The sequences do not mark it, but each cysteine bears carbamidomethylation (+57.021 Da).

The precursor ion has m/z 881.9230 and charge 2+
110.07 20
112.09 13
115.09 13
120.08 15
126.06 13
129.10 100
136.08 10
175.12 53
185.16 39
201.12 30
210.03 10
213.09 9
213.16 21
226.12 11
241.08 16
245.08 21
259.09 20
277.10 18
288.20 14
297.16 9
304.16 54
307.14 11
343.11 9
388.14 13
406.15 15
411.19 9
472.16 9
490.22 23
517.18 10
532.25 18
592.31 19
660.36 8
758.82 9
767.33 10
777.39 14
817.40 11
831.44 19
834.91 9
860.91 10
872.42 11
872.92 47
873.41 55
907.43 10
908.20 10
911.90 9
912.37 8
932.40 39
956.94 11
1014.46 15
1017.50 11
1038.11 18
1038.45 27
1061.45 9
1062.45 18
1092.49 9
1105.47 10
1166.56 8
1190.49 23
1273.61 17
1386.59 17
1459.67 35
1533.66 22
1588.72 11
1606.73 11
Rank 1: VLFGREEGQ[+0.9840]QQGEER [more likely than not, 80%] / VLFGREEGQQQ[+0.9840]GEER [less likely, 10%]
Localization is not certain.
Observed mass: 1761.831 Da
Ion assignments under the best match: 873.41 -> p-NH3 2+; 304.16 -> y2; 175.12 -> y1; 872.92 -> p-H2O 2+; 932.40 -> y8; 185.16 -> a2; 1459.67 -> b13; 1190.49 -> y10; 490.22 -> y4; 1533.66 -> y13-NH3; 213.16 -> b2; 259.09 -> int(EE); 831.44 -> b7; 1386.59 -> y12-NH3; 1273.61 -> b11; 241.08 -> int(EE-H2O); 120.08 -> Imm-F; 112.09 -> Imm-R-NH3; 1588.72 -> b14; 1017.50 -> b9; 767.33 -> y13-NH3 2+; 1061.45 -> y9

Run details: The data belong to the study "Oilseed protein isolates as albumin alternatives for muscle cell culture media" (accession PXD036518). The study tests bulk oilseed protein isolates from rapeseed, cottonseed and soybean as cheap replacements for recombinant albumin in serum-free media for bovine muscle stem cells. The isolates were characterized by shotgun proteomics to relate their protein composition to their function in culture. The sample: organism: Glycine max; material: soybean protein isolate; extract: alkaline extraction, acid precipitation, soluble at pH 7.2, ultrafiltration 3 kDa. Digested with trypsin. The spectra come from Orbitrap Exploris 480, and fragmentation was by HCD.